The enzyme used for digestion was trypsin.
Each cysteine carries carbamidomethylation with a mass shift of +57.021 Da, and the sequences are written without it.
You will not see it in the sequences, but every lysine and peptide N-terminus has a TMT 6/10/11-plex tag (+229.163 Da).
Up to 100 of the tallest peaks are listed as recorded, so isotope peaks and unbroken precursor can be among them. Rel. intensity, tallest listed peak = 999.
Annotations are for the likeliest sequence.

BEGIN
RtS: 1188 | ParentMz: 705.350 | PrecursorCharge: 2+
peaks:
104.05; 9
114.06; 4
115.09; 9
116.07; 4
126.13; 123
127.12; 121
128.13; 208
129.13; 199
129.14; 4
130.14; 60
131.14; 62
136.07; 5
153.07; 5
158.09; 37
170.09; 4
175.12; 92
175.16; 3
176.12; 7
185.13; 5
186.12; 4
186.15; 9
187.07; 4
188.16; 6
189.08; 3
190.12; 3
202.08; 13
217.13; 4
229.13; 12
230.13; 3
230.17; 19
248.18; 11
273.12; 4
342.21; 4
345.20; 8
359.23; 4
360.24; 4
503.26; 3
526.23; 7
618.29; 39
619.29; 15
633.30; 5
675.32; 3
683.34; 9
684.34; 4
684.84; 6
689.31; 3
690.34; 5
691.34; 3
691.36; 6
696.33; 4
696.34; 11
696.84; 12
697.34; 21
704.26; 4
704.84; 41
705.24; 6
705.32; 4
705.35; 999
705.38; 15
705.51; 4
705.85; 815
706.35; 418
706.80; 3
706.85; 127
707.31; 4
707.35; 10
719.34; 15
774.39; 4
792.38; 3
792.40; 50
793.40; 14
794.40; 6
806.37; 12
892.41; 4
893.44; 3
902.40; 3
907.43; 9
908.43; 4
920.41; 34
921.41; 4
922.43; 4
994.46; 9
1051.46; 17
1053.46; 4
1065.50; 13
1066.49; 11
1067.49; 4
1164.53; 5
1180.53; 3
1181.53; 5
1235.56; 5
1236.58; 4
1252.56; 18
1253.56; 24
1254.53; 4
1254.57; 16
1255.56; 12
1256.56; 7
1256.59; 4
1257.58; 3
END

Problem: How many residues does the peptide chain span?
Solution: It contains 11 residues.

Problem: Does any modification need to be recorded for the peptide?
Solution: The answer is no.

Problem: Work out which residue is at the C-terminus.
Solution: Arginine [R].

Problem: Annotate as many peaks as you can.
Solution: immonium M = 104.05 | reporter = 126.13 | reporter = 127.12 | reporter = 128.13 | reporter = 129.13 | reporter = 129.14 | reporter = 130.14 | reporter = 131.14 | y(1)-NH3 = 158.09 | y(1) = 175.12 | y(1) M+1 = 176.12 | internal LA = 185.13 | internal SN = 202.08 | y(2)-NH3 = 229.13 | y(2)-NH3 M+1 = 230.13 | whole tag = 230.17 | y(3)-NH3 = 342.21 | b(1) = 345.20 | y(3) = 359.23 | b(3) = 503.26 | b(4) = 618.29 | b(4) M+1 = 619.29 | a(5) = 691.34 | y(6) = 691.36 | precursor-H2O^2+ = 696.34 | precursor-NH3^2+ = 696.84 | precursor^2+ = 705.35 | precursor^2+ M+1 = 705.85 | precursor^2+ M+2 = 706.35 | precursor^2+ M+3 = 706.85 | b(5) = 719.34 | y(7)-H2O = 774.39 | y(7) = 792.40 | y(7) M+1 = 793.40 | b(6) = 806.37 | a(7) = 892.41 | b(7)-H2O = 902.40 | y(8) = 907.43 | y(8) M+1 = 908.43 | b(7) = 920.41 | b(7) M+1 = 921.41 | y(9) = 994.46 | b(8) = 1051.46 | y(10) = 1065.50 | b(9) = 1164.53 | b(10) = 1235.56

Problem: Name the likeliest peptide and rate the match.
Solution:
1. DASDTSNMLAR (99%)

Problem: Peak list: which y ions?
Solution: y1, y3, y6, y7, y8, y9 and y10.

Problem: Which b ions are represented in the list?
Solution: b1, b3, b4, b5, b6, b7, b8, b9 and b10.

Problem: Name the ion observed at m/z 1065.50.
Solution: m/z 1065.50 is identified as y(10), representing the last 10 residues (ASDTSNMLAR), charge 1+.

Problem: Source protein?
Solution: Uncharacterized protein (HaLaN_04179, A0A699YG58, Haematococcus lacustris), residues 124 to 134.